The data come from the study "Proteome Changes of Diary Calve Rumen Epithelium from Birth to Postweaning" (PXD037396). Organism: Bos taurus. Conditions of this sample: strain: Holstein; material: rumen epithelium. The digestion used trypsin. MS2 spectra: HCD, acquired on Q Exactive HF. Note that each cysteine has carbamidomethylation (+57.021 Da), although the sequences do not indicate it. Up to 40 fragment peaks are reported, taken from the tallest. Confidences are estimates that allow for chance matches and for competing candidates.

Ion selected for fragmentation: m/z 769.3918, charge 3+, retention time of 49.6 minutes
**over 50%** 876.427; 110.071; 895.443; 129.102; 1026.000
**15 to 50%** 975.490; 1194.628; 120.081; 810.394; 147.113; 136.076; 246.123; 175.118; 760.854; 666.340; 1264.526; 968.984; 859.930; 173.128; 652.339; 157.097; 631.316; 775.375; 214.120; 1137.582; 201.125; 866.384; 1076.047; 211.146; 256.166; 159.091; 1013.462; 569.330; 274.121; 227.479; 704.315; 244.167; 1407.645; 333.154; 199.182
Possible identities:
* GVVNFAVVITDGHVTGSPCGGIK with a sodium ion in place of a proton (+21.982 Da); the site is not settled [0.90]
Protein: Collagen alpha-2(VI) chain (COL6A2, A0AAA9TXG2)
Assignments: 147.113 y1, 631.316 y6, 775.375 y8, 876.427 y9, 975.490 y10, 1407.645 y14, 704.315 y14(2+), 760.854 y15(2+), 810.394 y16(2+), 859.930 y17(2+), 895.443 y18(2+), 968.984 y19(2+), 1026.000 y20(2+), 157.097 b2, 256.166 b3, 1137.582 b11, 1194.628 b12, 666.340 b13(2+), 129.102 a2, 173.128 int VT-28, 201.125 int VT, 214.120 int VN, 333.154 int NFA, 110.071 Imm-H, 120.081 Imm-F